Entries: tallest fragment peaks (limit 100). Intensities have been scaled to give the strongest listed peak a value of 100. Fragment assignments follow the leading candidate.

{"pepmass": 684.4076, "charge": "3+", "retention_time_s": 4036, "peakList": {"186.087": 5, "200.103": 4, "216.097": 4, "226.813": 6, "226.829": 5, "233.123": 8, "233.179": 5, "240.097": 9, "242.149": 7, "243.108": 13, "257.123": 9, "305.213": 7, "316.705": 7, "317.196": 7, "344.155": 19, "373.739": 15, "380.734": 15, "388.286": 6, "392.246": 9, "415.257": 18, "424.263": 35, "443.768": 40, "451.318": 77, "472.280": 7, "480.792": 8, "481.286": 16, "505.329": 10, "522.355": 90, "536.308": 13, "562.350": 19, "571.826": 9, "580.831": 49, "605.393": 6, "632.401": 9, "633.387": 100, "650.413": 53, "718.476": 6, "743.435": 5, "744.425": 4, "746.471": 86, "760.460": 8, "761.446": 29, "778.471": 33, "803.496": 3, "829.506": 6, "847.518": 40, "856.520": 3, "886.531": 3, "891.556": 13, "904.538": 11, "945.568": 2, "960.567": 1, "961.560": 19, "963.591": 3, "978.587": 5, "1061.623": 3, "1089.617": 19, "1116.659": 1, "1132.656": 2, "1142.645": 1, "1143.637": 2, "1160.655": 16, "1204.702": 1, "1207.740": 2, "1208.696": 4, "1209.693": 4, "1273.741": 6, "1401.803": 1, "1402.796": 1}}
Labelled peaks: {"y(1) +K[+304.2071]": 451.318, "y(2) +A": 522.355, "y(3) +Q": 650.413, "y(4) +Q": 778.471, "y(5) +L": 891.556, "y(9)": 1204.702, "b(1) +[+304.2071]-S": 392.246, "b(2) +L": 505.329, "b(3) +G": 562.350, "b(4) +A": 633.387, "b(5) +L": 746.471, "b(6) +T": 847.518, "b(7) +G": 904.538, "b(8) +G": 961.560, "b(9) +Q": 1089.617, "b(10) +A": 1160.655, "b(11) +L": 1273.741, "b(12) +Q": 1401.803, "y(3)-H2O": 632.401, "y(3)-NH3++": 317.196, "y(4)-H2O": 760.460, "y(4)-NH3": 761.446, "y(6)-NH3": 945.568, "b(6)-H2O": 829.506, "b(7)-H2O": 886.531, "b(10)-H2O": 1142.645, "b(10)-NH3": 1143.637, "a(4)": 605.393, "a(5)": 718.476, "a(9)": 1061.623, "a(10)": 1132.656, "internal-GQ": 186.087, "internal-QA": 200.103, "internal-TGG": 216.097, "internal-LQ": 242.149, "internal-GGQ": 243.108, "internal-QQ": 257.123, "internal-TGGQ": 344.155, "whole tag": 305.213, "b(12) M+1": 1402.796}
Match: [+304.2071]-SLGALTGGQALQQAK[+304.2071]
ID confidence: 99%
Lower-ranked matches: none in contention
Chemical formula: C77[13C]14H157N21[15N]4O27
Calculated mass: 2050.2032 Da
Matched intensity: 71%
Backbone bonds with an ion: 14 of 14
Neutral mass: 2050.201 Da
Termini: one end was not made by the enzyme

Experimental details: Proteins were proteolysed with trypsin. The spectra were recorded on Orbitrap Fusion Lumos.